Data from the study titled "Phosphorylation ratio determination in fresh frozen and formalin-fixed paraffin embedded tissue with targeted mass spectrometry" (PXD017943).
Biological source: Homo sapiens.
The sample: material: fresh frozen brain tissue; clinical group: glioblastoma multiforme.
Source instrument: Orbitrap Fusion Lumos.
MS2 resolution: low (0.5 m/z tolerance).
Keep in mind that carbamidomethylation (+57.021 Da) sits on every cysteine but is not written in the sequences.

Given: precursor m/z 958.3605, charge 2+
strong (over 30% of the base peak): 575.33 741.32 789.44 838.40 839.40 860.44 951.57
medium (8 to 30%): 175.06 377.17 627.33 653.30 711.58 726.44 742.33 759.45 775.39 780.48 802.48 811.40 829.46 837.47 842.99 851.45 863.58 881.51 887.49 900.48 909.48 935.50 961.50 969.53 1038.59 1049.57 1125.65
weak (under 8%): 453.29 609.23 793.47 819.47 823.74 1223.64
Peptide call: TS[Phospho]SKES[Phospho]SPIPS[Phospho]PTSDR
Assignment confidence: very weak, 15%
Could also be: TS[Phospho]S[Phospho]KESSPIPS[Phospho]PTSDR (very weak, 15%); T[Phospho]SS[Phospho]KESSPIPS[Phospho]PTSDR (very weak, 10%); TS[Phospho]SKESS[Phospho]PIPS[Phospho]PTSDR (very weak, 10%)
Positional isomers that this scan does not fully resolve.
Peaks accounted for (first sequence): y1 = 175.06, y3 = 377.17, y5 = 575.33, y7-H3PO4 = 741.32, y6 = 742.33, y14-H3PO4^2+ = 775.39, y7 = 839.40, precursor-H3PO4^2+ = 909.48, y8-NH3 = 935.50, y9-H3PO4 = 951.57, y10-H3PO4 = 1038.59, y9 = 1049.57